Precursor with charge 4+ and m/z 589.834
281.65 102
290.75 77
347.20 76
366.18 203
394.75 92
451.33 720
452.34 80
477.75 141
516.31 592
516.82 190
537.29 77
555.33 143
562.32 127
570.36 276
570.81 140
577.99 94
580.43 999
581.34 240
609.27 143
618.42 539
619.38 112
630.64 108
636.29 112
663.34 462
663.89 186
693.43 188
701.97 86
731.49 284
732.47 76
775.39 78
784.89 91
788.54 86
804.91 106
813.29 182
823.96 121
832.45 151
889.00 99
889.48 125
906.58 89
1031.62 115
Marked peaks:
y1 451.33
y2 580.43
y2^2 290.75
y3 693.43
y3^2 347.20
y5^2 477.75
y7^2 570.36
y8^2 663.34
y10^2 784.89
y11^2 813.29
b3 618.42
b4 731.49
b5 788.54
b7 1031.62
b7^2 516.31
b8^2 609.27
b10^2 701.97
b11^2 775.39
b12^2 832.45
b13^2 889.48
y2-H2O 562.32
y1 M+1 452.34
y2 M+1 581.34
b3 M+1 619.38
b4 M+1 732.47
Potential peptides: {"[+304.2071]-LTVIGNEWGQFNIEK[+304.2071]": "very high, 99%"}
Modifications: a TMTpro tag on the N-terminus and a TMTpro tag on K15
Elemental formula: C96[13C]14H172N22[15N]4O30
Theoretical neutral mass: 2355.3084 Da
Explained intensity: 76%
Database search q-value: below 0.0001
Neutral mass: 2355.307 Da

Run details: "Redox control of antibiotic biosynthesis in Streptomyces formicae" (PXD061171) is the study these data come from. The sample was obtained from Streptomyces formicae. Digestion enzyme: trypsin. The spectra come from Orbitrap Eclipse, and fragmentation was by CID. Expect fragment mass errors of up to 0.5 m/z.